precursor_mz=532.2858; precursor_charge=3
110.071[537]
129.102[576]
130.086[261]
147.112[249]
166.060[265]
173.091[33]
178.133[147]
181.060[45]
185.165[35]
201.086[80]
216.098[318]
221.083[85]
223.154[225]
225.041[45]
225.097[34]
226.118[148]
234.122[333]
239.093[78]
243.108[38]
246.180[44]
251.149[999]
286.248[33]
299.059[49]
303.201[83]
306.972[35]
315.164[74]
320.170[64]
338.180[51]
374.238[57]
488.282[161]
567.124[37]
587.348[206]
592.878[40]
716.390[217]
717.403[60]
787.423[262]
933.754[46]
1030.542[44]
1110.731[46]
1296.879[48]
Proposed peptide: LHSQVDKAEVNAGVK
ID confidence: firm
Calculated mass: 1593.8475 Da; Mass error: -7.5 ppm; Protein: Chondroitin sulfate N-acetylgalactosaminyltransferase 1 (CSGALNACT1, Q8TDX6); Species: Homo sapiens; Order not shown by the fragments: L1-H2, Q4-V5, D6-K7
Fragment matches: 251.15 (b2); 129.10 (y1-H2O); 110.07 (imm. H); 216.10 (int. SQ); 787.42 (y8); 130.09 (y1-NH3); 147.11 (y1); 223.15 (a2); 716.39 (y7); 587.35 (y6); 488.28 (y5); 303.20 (y3); 201.09 (int. AE); 315.16 (int. SQV); 320.17 (b3-H2O); 374.24 (y4); 338.18 (b3); 1030.54 (y10); 246.18 (y2); 243.11 (int. NAG); 225.10 (int. HS); 173.09 (int. AE-CO)

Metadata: The sample was obtained from Homo sapiens. The peptide ions were fragmented by HCD.